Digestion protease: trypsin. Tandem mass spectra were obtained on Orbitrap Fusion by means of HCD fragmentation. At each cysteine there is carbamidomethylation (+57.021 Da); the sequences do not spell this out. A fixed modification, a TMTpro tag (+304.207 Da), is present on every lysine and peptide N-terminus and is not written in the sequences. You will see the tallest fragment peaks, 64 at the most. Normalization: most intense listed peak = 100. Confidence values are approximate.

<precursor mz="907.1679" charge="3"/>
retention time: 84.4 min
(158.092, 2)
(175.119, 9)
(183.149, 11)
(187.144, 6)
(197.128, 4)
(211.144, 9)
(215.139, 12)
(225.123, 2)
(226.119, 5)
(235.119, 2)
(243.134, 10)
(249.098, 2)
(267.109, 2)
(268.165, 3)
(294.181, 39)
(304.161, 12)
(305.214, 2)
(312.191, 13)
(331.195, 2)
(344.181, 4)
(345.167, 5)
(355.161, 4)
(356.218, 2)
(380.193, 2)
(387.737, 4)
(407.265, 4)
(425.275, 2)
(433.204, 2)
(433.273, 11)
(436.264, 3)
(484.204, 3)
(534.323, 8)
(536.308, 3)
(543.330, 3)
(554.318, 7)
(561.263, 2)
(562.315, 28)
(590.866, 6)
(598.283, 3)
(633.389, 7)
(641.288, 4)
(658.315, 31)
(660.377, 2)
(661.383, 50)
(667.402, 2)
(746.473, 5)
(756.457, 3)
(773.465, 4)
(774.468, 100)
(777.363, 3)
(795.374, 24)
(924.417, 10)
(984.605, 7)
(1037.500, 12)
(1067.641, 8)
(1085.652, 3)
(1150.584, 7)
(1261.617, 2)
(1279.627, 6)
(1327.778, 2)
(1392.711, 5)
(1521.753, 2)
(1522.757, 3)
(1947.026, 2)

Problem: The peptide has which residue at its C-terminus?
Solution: It is arginine (R).

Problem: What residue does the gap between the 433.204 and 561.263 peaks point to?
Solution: Between the peaks lies a gap of 128.059, matching glutamine (Q), for which the residue mass is 128.059.

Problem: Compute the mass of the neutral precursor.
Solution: A neutral mass of 2718.482 Da follows from (m/z − 1.00728) × 3.

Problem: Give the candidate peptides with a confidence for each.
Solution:
  QEVLPLTLELEILEHPQEER - almost certain, 99%

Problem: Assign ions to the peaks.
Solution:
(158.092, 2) y1-NH3
(175.119, 9) y1
(183.149, 11) int. LP-CO
(187.144, 6) int. LT-CO
(197.128, 4) int. LT-H2O
(211.144, 9) int. LP
(215.139, 12) int. LT
(225.123, 2) int. LE-H2O
(226.119, 5) int. PQ
(235.119, 2) int. HP
(243.134, 10) int. LE
(249.098, 2) int. EH-H2O
(267.109, 2) int. EH
(268.165, 3) none
(294.181, 39) int. PLT-H2O
(304.161, 12) y2
(305.214, 2) intact tag
(312.191, 13) int. PLT
(331.195, 2) none
(344.181, 4) int. TLE
(345.167, 5) none
(355.161, 4) int. PQE
(356.218, 2) int. LEL
(380.193, 2) int. LEH
(387.737, 4) none
(407.265, 4) none
(425.275, 2) int. LPLT
(433.204, 2) y3
(433.273, 11) b1
(436.264, 3) none
(484.204, 3) int. PQEE
(534.323, 8) a2
(536.308, 3) none
(543.330, 3) none
(554.318, 7) int. PLTLE
(561.263, 2) y4
(562.315, 28) b2
(590.866, 6) none
(598.283, 3) none
(633.389, 7) a3
(641.288, 4) y5-NH3
(658.315, 31) y5
(660.377, 2) none
(661.383, 50) b3
(667.402, 2) int. PLTLEL
(746.473, 5) a4
(756.457, 3) b4-H2O
(773.465, 4) none
(774.468, 100) b4
(777.363, 3) y6-H2O
(795.374, 24) y6
(924.417, 10) y7
(984.605, 7) b6
(1037.500, 12) y8
(1067.641, 8) b7-H2O
(1085.652, 3) b7
(1150.584, 7) y9
(1261.617, 2) y10-H2O
(1279.627, 6) y10
(1327.778, 2) b9
(1392.711, 5) y11
(1521.753, 2) y12
(1522.757, 3) y12 isotope
(1947.026, 2) none

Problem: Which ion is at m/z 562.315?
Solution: You are looking at b2 at m/z 562.315, which corresponds to the first 2 residues (QE), charge 1+.

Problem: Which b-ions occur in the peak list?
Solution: b1, b2, b3, b4, b6, b7 and b9.

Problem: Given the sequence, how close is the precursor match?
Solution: Expected m/z 907.1661; deviation +2.0 ppm.